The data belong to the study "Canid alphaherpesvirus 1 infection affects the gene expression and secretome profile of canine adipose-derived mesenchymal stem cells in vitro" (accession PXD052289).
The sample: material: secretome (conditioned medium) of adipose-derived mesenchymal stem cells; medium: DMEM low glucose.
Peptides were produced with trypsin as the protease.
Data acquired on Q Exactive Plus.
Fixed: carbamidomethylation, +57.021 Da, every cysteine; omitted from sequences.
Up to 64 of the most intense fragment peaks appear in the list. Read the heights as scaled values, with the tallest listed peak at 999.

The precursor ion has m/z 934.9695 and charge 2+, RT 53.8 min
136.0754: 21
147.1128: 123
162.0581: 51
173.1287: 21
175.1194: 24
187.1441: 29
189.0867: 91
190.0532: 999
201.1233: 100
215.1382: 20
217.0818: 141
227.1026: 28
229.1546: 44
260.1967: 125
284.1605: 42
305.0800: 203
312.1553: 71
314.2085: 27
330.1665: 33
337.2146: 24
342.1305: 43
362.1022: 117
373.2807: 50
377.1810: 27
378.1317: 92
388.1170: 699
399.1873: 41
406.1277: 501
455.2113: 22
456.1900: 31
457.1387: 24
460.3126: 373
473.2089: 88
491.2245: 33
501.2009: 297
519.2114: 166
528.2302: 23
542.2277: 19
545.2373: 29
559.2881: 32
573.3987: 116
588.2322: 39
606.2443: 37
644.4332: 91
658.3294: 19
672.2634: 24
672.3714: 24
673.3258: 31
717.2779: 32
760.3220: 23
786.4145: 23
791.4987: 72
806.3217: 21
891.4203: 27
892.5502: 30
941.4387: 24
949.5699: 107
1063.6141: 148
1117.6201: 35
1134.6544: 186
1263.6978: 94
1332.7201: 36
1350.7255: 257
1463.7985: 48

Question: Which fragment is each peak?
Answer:
147.1128  y1
260.1967  y2
373.2807  y3
460.3126  y4
573.3987  y5
644.4332  y6
791.4987  y7
892.5502  y8
949.5699  y9
1063.6141  y10
1134.6544  y11
1263.6978  y12
1350.7255  y13
1463.7985  y14
190.0532  b1
305.0800  b2
406.1277  b3
519.2114  b4
606.2443  b5
806.3217  b7
1117.6201  y11-NH3
1332.7201  y13-H2O
342.1305  b3-CH4SO
388.1170  b3-H2O
455.2113  b4-CH4SO
501.2009  b4-H2O
588.2322  b5-H2O
717.2779  b6-H2O
162.0581  a1
378.1317  a3
173.1287  internal LS-CO
187.1441  internal TL-CO
189.0867  internal DT-CO
201.1233  internal LS
215.1382  internal TL
217.0818  internal DT
312.1553  internal DTL-H2O
314.2085  internal ISL
330.1665  internal DTL
377.1810  internal GTFA

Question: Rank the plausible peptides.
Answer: [Acetyl]-M[Oxidation]DTLSEANGTFAISLLK, probability 0.99